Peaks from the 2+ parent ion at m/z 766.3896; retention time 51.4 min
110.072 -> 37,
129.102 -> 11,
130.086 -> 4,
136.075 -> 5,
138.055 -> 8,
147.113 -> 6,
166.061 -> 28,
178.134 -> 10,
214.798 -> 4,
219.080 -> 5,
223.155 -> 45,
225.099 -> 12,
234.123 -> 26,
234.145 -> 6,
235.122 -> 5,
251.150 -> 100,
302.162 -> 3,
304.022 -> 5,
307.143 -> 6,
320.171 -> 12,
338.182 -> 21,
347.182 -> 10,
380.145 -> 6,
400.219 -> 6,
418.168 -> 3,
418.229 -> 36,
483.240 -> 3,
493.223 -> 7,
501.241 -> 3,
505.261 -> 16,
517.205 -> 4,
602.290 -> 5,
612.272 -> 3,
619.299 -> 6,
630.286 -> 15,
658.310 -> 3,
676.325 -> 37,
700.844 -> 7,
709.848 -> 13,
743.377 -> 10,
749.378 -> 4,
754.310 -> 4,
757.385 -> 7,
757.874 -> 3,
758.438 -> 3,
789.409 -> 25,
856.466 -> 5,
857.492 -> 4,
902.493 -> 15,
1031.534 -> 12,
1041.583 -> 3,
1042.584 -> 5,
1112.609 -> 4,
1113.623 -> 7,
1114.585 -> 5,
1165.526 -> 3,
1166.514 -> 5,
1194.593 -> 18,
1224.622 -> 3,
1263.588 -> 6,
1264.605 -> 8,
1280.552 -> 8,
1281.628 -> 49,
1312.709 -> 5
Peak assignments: 251.150 = b2 | 1281.628 = y12 | 223.155 = a2 | 676.325 = y7 | 110.072 = immonium H | 418.229 = y4 | 789.409 = y8 | 338.182 = b3 | 1194.593 = y11 | 505.261 = y5 | 902.493 = y9 | 630.286 = b5 | 709.848 = y13^2 | 320.171 = b3-H2O | 225.099 = int. HS | 1031.534 = y10 | 129.102 = y1-H2O | 743.377 = b6 | 1264.605 = y12-NH3 | 700.844 = y13-H2O^2 | 757.385 = p-H2O^2 | 147.113 = y1 | 400.219 = y4-H2O | 619.299 = y6 | 234.145 = y2 | 380.145 = int. SYE | 136.075 = immonium Y | 602.290 = a5 | 130.086 = y1-NH3 | 517.205 = int. HSYE | 612.272 = b5-H2O | 483.240 = b4-H2O | 501.241 = b4 | 658.310 = y7-H2O | 757.874 = p-NH3^2
Interpretation: LHSYEIIGNSPSSK
How sure: 99%
Not ruled out: -
Modified residues: none | Chemical formula: C67H106N18O23 | Theoretical neutral mass: 1530.7678 Da | Mass error: -2.1 ppm | Intensity explained: 74% | Protein: Selenium metabolism protein (yedF, A0AAI8QH14) | Observed mass: 1530.765 Da | Order not shown by the fragments: P11-S12

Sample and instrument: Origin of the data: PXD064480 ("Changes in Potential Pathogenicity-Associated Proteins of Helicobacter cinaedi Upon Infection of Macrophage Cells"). Sample species: Helicobacter cinaedi CCUG 18818 = ATCC BAA-847. Bacterial cells lysed in SDS/urea, reduced with DTT, alkylated with iodoacetamide, trypsin digested, StageTip desalted; nanoLC on 50 cm C18 column, Q Exactive HF-X DDA top-15 HCD; Mascot and X! Tandem search. Recorded for this sample: strain: ATCC BAA-847. Proteolytic enzyme: trypsin.